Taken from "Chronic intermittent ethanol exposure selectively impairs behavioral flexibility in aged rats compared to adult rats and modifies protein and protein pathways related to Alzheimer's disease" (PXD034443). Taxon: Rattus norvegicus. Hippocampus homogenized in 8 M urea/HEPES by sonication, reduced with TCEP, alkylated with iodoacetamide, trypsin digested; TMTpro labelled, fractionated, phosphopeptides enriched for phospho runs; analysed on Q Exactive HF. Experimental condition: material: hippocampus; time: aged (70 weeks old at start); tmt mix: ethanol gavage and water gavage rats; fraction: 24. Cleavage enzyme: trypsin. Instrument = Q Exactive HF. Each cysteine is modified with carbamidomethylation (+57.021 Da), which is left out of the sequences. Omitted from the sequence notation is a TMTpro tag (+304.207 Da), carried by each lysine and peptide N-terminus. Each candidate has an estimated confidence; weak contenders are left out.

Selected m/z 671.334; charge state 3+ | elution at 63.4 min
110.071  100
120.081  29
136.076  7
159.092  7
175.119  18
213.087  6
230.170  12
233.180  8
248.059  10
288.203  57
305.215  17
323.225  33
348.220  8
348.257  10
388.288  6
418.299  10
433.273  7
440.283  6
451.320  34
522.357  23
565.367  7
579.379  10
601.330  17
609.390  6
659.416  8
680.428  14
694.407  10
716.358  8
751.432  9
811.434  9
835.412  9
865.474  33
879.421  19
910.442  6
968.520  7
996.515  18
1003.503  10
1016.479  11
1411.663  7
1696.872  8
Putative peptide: LFEGNMHYDTPDIR
Match confidence: very high
Calculated mass: 2010.9794 Da
Matched intensity: 63%
Cleavages seen: 11 of 13
Protein: Neuropilin-2 (Nrp2, O35276)
Order not fixed by the main ion series: T10-D12
Peak assignments: y1 at 175.119, y2 at 288.203, y5 at 601.330, y6 at 716.358, y7 at 879.421, y8 at 1016.479, b1 at 418.299, b2 at 565.367, b3 at 694.407, b4 at 751.432, b5 at 865.474, b6 at 996.515, b9 at 1411.663, b13-H2O^2 at 910.442, a6 at 968.520, internal PD at 213.087, imm H at 110.071, imm F at 120.081, imm Y at 136.076, whole tag at 305.215